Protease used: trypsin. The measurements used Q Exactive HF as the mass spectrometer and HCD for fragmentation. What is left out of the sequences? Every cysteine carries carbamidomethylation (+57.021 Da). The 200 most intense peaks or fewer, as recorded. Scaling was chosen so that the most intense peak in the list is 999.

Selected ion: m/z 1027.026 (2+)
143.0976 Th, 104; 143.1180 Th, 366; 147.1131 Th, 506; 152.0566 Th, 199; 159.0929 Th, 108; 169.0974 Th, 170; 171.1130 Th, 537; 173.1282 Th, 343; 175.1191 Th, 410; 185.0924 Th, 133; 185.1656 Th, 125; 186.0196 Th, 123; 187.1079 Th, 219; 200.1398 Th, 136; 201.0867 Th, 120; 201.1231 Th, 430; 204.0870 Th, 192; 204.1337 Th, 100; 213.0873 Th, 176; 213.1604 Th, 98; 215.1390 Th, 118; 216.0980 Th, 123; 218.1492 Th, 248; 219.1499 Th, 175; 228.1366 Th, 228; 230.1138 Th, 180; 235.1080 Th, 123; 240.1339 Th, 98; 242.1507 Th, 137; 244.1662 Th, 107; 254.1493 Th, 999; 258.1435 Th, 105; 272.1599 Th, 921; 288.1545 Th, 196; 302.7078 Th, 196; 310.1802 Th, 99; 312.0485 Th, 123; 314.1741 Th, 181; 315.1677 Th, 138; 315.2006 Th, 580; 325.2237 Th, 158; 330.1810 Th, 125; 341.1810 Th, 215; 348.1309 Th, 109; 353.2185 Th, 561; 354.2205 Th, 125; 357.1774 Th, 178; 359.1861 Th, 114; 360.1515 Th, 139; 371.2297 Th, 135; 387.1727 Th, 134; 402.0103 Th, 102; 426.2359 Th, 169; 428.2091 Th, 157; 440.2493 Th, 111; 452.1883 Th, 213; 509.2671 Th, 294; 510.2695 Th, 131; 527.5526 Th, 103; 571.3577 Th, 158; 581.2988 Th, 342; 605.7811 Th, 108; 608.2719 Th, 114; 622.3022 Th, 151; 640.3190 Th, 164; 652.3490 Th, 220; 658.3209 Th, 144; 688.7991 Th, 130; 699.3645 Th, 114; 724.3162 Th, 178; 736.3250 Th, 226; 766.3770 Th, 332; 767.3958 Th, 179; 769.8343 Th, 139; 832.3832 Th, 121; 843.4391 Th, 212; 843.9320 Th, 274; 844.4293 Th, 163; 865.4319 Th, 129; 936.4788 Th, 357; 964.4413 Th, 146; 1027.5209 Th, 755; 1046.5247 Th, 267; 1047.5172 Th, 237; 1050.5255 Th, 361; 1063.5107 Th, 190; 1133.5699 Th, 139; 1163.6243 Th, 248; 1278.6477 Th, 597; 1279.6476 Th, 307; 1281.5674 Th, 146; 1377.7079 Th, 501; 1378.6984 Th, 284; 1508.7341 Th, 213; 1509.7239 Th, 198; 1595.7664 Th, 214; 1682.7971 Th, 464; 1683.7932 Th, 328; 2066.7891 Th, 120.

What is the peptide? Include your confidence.
AVTVSSMVDLNAVNAHEPAK (very high, 99%)

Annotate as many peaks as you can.
mz,ion
254.15,b3-H2O+
272.16,b3+
1278.65,y12+
315.20,y3+
353.22,b4-H2O+
171.11,b2+
147.11,y1+
1377.71,y13+
1682.80,y16+
201.12,y2-NH3+
143.12,a2+
1050.53,y10+
936.48,y9+
581.30,y5+
766.38,y7+
1683.79,y16+ iso1
1279.65,y12+ iso1
1163.62,y11+
218.15,y2+
652.35,y6+
187.11,int. VS
1595.77,y15+
452.19,int. NAHE
1508.73,y14+
288.15,int. TVS
169.10,int. PA
426.24,y4-H2O+
658.32,b7-H2O+
200.14,y2-H2O+
371.23,b4+
354.22,b4-H2O+ iso1
440.25,b5-H2O+
244.17,a3+